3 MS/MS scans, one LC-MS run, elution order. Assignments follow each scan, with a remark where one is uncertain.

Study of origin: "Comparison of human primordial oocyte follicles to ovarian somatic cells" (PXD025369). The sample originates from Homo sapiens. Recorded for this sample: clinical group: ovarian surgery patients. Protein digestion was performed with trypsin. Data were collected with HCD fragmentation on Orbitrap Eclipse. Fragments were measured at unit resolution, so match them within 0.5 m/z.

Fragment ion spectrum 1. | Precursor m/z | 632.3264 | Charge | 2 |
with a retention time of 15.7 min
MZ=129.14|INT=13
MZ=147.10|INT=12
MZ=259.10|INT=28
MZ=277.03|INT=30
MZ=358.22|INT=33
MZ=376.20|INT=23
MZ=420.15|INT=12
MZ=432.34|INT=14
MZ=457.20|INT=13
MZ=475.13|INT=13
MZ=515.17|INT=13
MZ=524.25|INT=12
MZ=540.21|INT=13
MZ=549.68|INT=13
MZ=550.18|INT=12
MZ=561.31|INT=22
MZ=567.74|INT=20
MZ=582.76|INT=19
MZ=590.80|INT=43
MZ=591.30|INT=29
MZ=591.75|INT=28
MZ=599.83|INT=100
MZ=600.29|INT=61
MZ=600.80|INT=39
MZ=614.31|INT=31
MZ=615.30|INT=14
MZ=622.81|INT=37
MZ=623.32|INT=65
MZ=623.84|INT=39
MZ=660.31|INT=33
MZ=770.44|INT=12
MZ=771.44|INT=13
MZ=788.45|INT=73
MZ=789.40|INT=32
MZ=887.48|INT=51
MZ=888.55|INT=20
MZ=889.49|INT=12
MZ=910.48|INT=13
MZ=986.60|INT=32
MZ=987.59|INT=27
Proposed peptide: EM(ox)VVQVEREK picked at isotope +1
Est. probability: 99%
Monoisotopic mass: 1261.6336 Da; Cleavages seen: 7 of 9; Measured neutral mass: 1262.638 Da (M+1 peak)
Ion assignments:
147.10: y1
432.34: y3
561.31: y4
660.31: y5
788.45: y6
887.48: y7
986.60: y8
277.03: b2
376.20: b3
475.13: b4
129.14: y1-H2O
770.44: y6-H2O
771.44: y6-NH3
259.10: b2-H2O
358.22: b3-H2O
457.20: b4-H2O
622.81: precursor-H2O++
789.40: y6 isotope
888.55: y7 isotope

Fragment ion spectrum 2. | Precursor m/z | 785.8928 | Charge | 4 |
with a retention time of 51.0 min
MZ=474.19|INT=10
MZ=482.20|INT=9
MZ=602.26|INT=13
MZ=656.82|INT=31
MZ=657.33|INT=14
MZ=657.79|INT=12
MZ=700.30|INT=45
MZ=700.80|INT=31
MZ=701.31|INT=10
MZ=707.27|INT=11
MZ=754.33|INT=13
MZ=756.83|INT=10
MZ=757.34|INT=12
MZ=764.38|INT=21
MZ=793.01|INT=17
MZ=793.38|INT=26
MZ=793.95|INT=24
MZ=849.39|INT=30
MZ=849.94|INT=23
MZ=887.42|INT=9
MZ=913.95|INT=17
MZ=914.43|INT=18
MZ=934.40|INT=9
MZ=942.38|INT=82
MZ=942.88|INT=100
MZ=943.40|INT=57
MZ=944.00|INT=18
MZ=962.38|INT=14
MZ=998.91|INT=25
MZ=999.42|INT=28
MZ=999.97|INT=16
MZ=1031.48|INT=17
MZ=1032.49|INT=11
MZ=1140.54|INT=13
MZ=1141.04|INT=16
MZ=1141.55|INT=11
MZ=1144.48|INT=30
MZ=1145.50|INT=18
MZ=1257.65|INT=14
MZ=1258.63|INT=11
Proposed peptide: GAQGPAGPAGPP(ox)GLIGEQGISGPRGSGGAAGAP(ox)GER
Est. probability: 35%
Measured neutral mass: 3139.542 Da
Ion assignments:
474.19: y4
602.26: y6
656.82: y15++
700.30: y16++
756.83: y17++
849.39: y19++
914.43: y20++
942.88: y21++
1141.04: y25++
793.38: y26+++
887.42: y30+++
962.38: y33+++
482.20: b6
707.27: b9
764.38: b10
1031.48: b13
1144.48: b14
1257.65: b15
1032.49: b13 isotope
1145.50: b14 isotope
1258.63: b15 isotope

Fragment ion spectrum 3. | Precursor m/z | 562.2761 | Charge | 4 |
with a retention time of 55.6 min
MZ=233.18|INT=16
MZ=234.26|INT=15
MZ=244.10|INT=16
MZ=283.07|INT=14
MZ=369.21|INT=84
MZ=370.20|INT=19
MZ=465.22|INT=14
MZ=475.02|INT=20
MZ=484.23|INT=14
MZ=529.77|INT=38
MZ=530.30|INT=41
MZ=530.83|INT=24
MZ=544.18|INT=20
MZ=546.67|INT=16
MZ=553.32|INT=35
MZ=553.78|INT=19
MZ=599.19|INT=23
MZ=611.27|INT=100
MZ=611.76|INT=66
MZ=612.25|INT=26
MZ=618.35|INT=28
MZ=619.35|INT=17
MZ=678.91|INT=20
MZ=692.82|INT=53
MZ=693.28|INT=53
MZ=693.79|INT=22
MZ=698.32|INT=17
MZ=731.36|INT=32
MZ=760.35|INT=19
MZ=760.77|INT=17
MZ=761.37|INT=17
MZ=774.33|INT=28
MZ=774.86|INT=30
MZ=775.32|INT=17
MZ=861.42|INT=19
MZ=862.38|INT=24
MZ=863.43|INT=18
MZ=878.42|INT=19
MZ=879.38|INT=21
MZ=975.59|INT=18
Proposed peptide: RRALGNNFYEYYVDDPPR picked at isotope +1
Est. probability: 90%
Monoisotopic mass: 2244.0712 Da; Cleavages seen: 8 of 17; Measured neutral mass: 2245.075 Da (M+1 peak)
Ion assignments:
369.21: y3
484.23: y4
599.19: y5
698.32: y6
861.42: y7
465.22: b8++
546.67: b9++
611.27: b10++
692.82: b11++
774.86: b12++
370.20: y3 isotope